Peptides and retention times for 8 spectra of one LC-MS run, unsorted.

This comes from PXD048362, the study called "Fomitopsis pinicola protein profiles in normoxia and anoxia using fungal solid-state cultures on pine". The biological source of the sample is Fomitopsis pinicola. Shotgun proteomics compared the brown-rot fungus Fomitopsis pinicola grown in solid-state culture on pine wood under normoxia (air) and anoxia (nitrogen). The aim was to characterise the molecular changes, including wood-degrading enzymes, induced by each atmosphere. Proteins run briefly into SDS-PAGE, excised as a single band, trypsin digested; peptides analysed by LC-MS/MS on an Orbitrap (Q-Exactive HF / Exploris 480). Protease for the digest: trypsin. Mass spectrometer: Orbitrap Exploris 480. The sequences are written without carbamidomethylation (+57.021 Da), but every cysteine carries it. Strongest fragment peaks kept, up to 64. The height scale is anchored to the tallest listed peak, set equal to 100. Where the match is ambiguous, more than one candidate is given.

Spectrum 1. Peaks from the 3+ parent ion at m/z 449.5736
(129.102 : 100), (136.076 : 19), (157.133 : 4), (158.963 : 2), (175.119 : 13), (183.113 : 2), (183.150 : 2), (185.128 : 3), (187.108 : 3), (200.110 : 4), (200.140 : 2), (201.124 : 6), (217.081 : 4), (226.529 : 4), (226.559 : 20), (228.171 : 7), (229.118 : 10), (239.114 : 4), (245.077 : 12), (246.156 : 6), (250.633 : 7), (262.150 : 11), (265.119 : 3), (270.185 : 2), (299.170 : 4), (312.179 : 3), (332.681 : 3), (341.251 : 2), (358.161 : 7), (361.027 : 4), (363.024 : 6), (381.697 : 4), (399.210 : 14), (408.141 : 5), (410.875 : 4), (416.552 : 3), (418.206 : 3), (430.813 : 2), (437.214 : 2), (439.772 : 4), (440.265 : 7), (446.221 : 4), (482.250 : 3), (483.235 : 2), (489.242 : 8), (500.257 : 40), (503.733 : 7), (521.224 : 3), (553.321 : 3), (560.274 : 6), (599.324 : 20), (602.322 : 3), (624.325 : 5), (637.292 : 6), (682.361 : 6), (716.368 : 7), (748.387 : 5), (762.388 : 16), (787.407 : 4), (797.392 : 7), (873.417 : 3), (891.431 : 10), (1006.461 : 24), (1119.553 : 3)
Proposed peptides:
1. VKIDEYVTHSR, 0.99
Peak labels: 500.257 [y4], 1006.461 [y8], 599.324 [y5], 136.076 [imm Y], 762.388 [y6], 399.210 [y3], 175.119 [y1], 245.077 [internal-DE], 262.150 [y2], 891.431 [y7], 229.118 [internal-ID], 503.733 [y8^2+], 358.161 [internal-IDE], 250.633 [y4^2+], 228.171 [b2], 560.274 [y9^2+], 201.124 [internal-VT], 408.141 [internal-DEY], 624.325 [y10^2+], 748.387 [b6], 217.081 [internal-DE-28], 381.697 [y6^2+], 446.221 [y7^2+], 200.110 [y3^2+], 239.114 [internal-TH], 416.552 [y10^3+], 1119.553 [y9], 873.417 [y7-18], 521.224 [internal-IDEY], 482.250 [y4-18], 341.251 [b3], 183.113 [internal-VT-18], 483.235 [y4-17], 437.214 [y7-18^2+]
RT: 21.9 min

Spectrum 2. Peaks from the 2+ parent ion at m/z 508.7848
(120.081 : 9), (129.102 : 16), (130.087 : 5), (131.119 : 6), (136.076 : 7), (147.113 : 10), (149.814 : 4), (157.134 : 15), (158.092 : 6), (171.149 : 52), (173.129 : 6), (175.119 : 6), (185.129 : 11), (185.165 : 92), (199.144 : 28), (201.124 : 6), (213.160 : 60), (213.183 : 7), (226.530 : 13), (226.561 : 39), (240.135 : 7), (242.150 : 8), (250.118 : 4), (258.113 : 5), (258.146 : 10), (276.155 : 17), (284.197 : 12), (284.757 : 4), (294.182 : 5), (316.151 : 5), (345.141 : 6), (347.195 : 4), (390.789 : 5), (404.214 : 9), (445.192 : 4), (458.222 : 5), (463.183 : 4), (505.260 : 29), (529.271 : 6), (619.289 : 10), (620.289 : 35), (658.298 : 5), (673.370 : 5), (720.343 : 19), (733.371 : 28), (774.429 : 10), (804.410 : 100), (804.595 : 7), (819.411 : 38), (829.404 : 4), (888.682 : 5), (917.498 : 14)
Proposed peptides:
1. VLAIDTGAEK, 0.99
Peak labels: 804.410 [y8], 185.165 [a2], 213.160 [b2], 620.289 [y6], 505.260 [y5], 733.371 [y7], 276.155 [y2], 129.102 [y1-18], 157.134 [internal-LA-28], 917.498 [y9], 284.197 [b3], 185.129 [internal-LA], 258.146 [y2-18], 147.113 [y1], 404.214 [y4], 345.141 [internal-DTGA], 130.087 [y1-17], 347.195 [y3]
RT: 30.9 min

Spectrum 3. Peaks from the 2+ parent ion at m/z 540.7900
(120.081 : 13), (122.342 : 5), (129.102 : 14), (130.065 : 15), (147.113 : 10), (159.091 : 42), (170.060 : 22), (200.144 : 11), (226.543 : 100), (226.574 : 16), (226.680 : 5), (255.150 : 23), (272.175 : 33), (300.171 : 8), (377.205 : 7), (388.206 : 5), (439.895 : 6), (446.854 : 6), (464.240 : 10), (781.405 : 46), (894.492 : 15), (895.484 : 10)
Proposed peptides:
1. WLGLFSTEK, 0.99
Peak labels: 781.405 [y7], 159.091 [imm W], 272.175 [a2], 894.492 [y8], 129.102 [y1-18], 120.081 [imm F], 464.240 [y4], 147.113 [y1], 300.171 [b2], 377.205 [y3]
RT: 75.2 min

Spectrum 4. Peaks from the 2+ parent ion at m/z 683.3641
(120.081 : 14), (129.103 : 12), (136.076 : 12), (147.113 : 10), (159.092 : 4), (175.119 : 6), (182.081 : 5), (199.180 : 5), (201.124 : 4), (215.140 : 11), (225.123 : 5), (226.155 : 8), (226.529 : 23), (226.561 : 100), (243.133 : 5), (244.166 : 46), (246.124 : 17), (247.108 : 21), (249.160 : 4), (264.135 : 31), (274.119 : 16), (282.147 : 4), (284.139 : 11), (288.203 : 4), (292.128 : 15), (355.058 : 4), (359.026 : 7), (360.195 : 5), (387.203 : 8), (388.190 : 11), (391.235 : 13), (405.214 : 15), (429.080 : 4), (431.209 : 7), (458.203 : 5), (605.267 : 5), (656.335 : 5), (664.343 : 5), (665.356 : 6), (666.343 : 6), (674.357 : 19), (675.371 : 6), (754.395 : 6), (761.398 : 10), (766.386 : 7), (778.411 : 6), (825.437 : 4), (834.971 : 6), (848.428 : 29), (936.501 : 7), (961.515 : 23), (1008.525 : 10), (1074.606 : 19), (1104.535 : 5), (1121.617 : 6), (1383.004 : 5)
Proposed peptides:
1. QYLLSSPWFPK, 0.99
Peak labels: 244.166 [y2], 264.135 [a2], 848.428 [y7], 961.515 [y8], 1074.606 [y9], 274.119 [b2-18], 292.128 [b2], 405.214 [b3], 120.081 [imm F], 391.235 [y3], 129.103 [y1-18], 136.076 [imm Y], 388.190 [b3-17], 284.139 [internal-PW], 761.398 [y6], 147.113 [y1], 226.155 [y2-18], 387.203 [b3-18], 431.209 [internal-PWF], 458.203 [internal-SSPW], 201.124 [internal-LS], 159.092 [imm W]
RT: 84.5 min

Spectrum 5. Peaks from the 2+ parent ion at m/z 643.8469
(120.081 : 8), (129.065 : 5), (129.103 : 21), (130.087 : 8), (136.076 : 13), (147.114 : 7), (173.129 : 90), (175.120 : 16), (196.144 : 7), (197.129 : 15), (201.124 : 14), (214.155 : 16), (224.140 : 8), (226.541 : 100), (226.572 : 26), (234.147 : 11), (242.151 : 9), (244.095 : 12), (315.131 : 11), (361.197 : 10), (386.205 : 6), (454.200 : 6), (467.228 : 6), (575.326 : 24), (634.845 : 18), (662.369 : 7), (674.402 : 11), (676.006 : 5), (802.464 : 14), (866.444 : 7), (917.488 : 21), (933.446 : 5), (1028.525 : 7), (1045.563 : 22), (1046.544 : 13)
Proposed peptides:
1. QLQDQVTLWR, 0.99
Peak labels: 575.326 [y4], 1045.563 [y8], 917.488 [y7], 634.845 [prec-18^2+], 214.155 [a2], 175.120 [y1], 802.464 [y6], 674.402 [y5], 361.197 [y2], 242.151 [b2], 224.140 [b2-18], 1028.525 [y8-17], 467.228 [b4-18]
RT: 61.0 min

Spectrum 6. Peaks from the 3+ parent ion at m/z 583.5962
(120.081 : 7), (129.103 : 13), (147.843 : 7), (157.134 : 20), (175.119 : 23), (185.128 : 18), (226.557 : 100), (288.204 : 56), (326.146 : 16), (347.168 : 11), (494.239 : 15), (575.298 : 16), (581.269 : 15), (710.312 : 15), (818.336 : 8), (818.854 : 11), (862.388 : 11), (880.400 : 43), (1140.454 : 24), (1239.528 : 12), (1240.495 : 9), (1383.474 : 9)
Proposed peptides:
1. IATSHVGDEEESFGDR, 0.99
Peak labels: 1140.454 [y10], 175.119 [y1], 157.134 [a2], 185.128 [b2], 326.146 [internal-TSH], 710.312 [y6], 494.239 [y4], 581.269 [y5], 1239.528 [y11], 347.168 [y3], 818.336 [y15^2+], 120.081 [imm F]
RT: 26.9 min

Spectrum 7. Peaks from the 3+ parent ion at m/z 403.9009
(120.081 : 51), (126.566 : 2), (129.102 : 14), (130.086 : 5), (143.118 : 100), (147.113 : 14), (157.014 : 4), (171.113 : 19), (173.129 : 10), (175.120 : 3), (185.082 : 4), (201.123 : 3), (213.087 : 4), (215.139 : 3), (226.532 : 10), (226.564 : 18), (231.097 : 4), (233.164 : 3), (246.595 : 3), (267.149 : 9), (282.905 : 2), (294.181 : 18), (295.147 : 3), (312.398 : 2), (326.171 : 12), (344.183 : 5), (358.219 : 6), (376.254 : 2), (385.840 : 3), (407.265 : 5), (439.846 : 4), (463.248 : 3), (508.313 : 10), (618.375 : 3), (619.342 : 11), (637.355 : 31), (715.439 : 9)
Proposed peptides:
1. FFSLPLETKK, 0.98
Peak labels: 120.081 [imm F], 129.102 [y1-18], 147.113 [y1], 326.171 [internal-LET-18], 267.149 [a2], 715.439 [y6], 358.219 [y6^2+], 344.183 [internal-LET], 130.086 [y1-17], 295.147 [b2], 618.375 [y5], 376.254 [y3]
RT: 56.3 min

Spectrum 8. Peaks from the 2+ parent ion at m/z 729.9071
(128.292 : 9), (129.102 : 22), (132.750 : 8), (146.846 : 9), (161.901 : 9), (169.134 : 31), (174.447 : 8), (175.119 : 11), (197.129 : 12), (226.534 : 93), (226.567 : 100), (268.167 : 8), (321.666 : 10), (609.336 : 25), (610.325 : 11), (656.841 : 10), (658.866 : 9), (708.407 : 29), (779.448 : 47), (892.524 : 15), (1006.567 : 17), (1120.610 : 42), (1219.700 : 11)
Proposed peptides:
1. AAPVNNLAVGLYTR, 0.99
Peak labels: 779.448 [y7], 1120.610 [y10], 708.407 [y6], 609.336 [y5], 1006.567 [y9], 892.524 [y8], 175.119 [y1], 658.866 [y12^2+], 268.167 [internal-APV]
RT: 60.1 min